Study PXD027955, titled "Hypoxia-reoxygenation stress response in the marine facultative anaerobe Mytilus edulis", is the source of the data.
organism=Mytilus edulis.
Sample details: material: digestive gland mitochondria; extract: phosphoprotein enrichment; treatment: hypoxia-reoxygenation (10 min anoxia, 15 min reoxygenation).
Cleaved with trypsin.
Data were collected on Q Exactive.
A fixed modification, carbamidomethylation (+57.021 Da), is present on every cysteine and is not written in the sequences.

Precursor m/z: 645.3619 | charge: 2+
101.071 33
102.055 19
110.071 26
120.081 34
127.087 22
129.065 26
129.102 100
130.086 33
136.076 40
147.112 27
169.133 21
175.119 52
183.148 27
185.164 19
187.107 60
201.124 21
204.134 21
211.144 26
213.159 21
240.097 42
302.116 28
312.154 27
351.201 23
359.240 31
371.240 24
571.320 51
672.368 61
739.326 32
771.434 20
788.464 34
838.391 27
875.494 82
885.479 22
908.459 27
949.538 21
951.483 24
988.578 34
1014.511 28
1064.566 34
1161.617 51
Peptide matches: {"KPLLVSADDFGK": "99%"}
Chemical formula: C59H96N14O18
Monoisotopic mass: 1288.7027 Da
Precursor mass error: +5.1 ppm
Bond coverage: 8 of 11
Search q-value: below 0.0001
Order taken from the database: S6-D9
Annotated peaks:
  120.08 Imm-F
  129.10 y1-H2O
  130.09 y1-NH3
  147.11 y1
  187.11 y2-NH3
  204.13 y2
  351.20 y3
  739.33 y7
  838.39 y8
  951.48 y9
  1064.57 y10
  1161.62 y11